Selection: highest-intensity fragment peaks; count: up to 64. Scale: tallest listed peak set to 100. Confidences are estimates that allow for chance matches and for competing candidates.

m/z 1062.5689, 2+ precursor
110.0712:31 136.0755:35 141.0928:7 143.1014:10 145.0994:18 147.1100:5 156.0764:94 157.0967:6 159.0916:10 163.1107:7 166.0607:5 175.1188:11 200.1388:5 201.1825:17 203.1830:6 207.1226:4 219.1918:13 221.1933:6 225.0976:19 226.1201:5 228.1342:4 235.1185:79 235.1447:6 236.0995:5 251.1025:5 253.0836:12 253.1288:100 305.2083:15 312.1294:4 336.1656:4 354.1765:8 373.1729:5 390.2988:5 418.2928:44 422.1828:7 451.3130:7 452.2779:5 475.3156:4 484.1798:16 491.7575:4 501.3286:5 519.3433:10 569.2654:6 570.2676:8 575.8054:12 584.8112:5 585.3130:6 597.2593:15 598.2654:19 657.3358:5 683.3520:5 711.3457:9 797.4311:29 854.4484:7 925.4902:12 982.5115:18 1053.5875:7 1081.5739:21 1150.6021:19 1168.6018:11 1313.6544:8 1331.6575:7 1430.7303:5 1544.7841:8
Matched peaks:
m/z 156.0764: y1
m/z 253.1288: y2
m/z 354.1765: y3
m/z 418.2928: b1
m/z 519.3433: b2
m/z 797.4311: b4
m/z 854.4484: b5
m/z 925.4902: b6
m/z 982.5115: b7
m/z 1081.5739: b8
m/z 1168.6018: b9
m/z 1331.6575: b10
m/z 1430.7303: b11
m/z 1544.7841: b12
m/z 235.1185: y2-H2O
m/z 336.1656: y3-H2O
m/z 501.3286: b2-H2O
m/z 1150.6021: b9-H2O
m/z 1313.6544: b10-H2O
m/z 390.2988: a1
m/z 1053.5875: a8
m/z 157.0967: int(GV)
m/z 200.1388: int(NI-CO)
m/z 228.1342: int(NI)
m/z 251.1025: int(SY)
m/z 110.0712: immonium H
m/z 136.0755: immonium Y
Putative peptide: (+304.21)-LTYDGAGVSYVNILTPH - almost certain
Modified residues: an iTRAQ 8-plex tag on the N-terminus
Calculated monoisotopic mass: 2123.1206 Da
Protein's organism: Penaeus vannamei
Neutral mass: 2123.123 Da

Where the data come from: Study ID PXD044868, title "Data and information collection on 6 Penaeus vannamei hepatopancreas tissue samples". Organism of origin: Penaeus vannamei. Sample conditions: material: hepatopancreas; treatment: white spot syndrome virus infection; time: 12 h post infection. The proteins were cleaved with trypsin. The instrument used was Q Exactive HF.